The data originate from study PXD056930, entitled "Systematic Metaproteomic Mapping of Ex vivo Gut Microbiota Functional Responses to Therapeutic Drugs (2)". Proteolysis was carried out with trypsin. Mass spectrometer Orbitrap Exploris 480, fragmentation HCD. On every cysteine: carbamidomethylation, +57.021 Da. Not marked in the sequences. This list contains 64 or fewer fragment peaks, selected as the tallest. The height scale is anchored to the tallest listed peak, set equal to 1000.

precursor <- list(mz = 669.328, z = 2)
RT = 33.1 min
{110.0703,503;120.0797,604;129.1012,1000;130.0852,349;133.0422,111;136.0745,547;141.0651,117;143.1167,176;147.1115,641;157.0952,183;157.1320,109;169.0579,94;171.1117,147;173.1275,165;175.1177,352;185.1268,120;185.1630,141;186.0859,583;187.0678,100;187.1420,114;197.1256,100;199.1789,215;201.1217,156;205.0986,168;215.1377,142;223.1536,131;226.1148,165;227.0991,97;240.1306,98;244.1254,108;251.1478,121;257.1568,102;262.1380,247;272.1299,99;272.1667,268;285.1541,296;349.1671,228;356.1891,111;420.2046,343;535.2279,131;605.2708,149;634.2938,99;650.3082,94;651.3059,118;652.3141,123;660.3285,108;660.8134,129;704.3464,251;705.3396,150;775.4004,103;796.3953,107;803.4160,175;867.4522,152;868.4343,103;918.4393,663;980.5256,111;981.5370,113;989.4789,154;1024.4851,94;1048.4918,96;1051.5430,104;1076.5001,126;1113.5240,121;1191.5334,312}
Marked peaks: y1 +K 147.1115; y2 +D 262.1380; y3 +S 349.1671; y4 +A 420.2046; y5 +D 535.2279; y6 +V 634.2938; b2 +RD 272.1299; b4 +WF 605.2708; b5 +V 704.3464; b6 +V 803.4160; b7 +D 918.4393; b8 +A 989.4789; b9 +S 1076.5001; b10 +D 1191.5334; y1-H2O 129.1012; y1-NH3 130.0852; y2-H2O 244.1254; y9-H2O 1048.4918; precursor-H2O(2+) 660.3285; precursor-NH3(2+) 660.8134; imm F 120.0797
Putative IDs: {"RDWFVVDASDK": "99%"}
PTMs: none | Molecular formula: C60H88N16O19 | Share of listed intensity explained: 45% | Backbone bonds with an ion: 8 of 10 | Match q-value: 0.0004